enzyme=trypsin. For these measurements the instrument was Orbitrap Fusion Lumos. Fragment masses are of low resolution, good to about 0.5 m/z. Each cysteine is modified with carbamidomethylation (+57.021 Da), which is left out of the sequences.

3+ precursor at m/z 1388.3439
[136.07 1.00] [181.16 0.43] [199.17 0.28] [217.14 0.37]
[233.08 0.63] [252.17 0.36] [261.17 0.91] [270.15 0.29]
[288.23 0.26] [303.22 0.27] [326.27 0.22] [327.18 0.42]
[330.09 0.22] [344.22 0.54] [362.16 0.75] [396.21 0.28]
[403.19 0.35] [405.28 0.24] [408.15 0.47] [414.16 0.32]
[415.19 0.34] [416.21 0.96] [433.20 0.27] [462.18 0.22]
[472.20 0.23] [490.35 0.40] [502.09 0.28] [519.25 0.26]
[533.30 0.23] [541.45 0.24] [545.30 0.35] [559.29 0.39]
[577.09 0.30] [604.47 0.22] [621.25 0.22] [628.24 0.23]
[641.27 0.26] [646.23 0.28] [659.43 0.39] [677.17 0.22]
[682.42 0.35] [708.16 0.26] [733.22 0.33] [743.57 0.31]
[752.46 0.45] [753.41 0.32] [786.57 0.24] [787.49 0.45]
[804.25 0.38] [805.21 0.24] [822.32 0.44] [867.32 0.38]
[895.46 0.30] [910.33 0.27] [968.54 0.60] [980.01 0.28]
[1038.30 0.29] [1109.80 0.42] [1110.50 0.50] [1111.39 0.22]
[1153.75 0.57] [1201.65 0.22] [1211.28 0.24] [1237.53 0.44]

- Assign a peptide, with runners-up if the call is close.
  1. YPTAGSSSASEAQPFYVNSPYGITLAHNGNLTNAHELRK (99%)

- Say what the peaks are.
  Y immonium: 136.07
a2: 233.08
b2: 261.17
y2: 303.22
b3: 362.16
a4: 405.28
b4-H2O: 415.19
y3: 416.21
b4: 433.20
a5: 462.18
b5-H2O: 472.20
b5: 490.35
y9++: 541.45
y4: 545.30
b6-H2O: 559.29
b6: 577.09
b7-H2O: 646.23
y5: 682.42
y19+++: 708.16
y13++: 752.46
b9: 822.32
y7: 867.32
y8: 968.54
y18++: 980.01
b11: 1038.30
y20++: 1110.50
y21++: 1153.75
b13: 1237.53